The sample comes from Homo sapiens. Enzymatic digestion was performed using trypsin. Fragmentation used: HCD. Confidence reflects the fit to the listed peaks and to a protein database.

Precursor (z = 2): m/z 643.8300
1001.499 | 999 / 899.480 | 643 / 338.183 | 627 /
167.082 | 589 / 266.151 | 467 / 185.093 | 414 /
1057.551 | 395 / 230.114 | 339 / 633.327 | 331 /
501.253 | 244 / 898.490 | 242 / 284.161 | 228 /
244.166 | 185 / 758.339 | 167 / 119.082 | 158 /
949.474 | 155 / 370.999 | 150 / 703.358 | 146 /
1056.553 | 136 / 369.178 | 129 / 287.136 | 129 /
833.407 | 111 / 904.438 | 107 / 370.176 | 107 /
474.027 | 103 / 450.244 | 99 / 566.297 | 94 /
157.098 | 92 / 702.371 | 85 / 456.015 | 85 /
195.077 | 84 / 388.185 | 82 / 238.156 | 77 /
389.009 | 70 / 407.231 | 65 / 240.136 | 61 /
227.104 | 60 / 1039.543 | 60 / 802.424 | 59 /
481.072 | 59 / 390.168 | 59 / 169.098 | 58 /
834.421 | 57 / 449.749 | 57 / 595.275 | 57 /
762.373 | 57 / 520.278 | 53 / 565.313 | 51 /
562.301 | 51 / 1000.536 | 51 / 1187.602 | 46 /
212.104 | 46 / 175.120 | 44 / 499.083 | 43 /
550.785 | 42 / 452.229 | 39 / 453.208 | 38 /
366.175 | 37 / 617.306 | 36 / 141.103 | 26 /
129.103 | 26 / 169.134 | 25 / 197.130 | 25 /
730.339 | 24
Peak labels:
* 175.12 = y1 +R
* 338.18 = y2 +Y
* 453.21 = y3 +N[+0.9840]
* 566.30 = y4 +L
* 703.36 = y5 +H
* 802.42 = y6 +V
* 899.48 = y7 +P
* 450.24 = y7^2
* 1000.54 = y8 +T
* 1057.55 = y9 +G
* 230.11 = b2 +TQ
* 287.14 = b3 +G
* 388.19 = b4 +T
* 949.47 = b9
* 1039.54 = y9-18
* 520.28 = y9-18^2
* 212.10 = b2-18
* 370.18 = b4-18
* 562.30 = int(PVHLN[+0.9840])
Match: TQGTPVHLN[+0.9840]YR (0.99)
Modifications: deamidation on N9; Chemical formula: C56H87N17O18; Precursor error: +3.1 ppm; Bonds covered: 9 of 10; Species: Homo sapiens; Order taken from the database: T1-Q2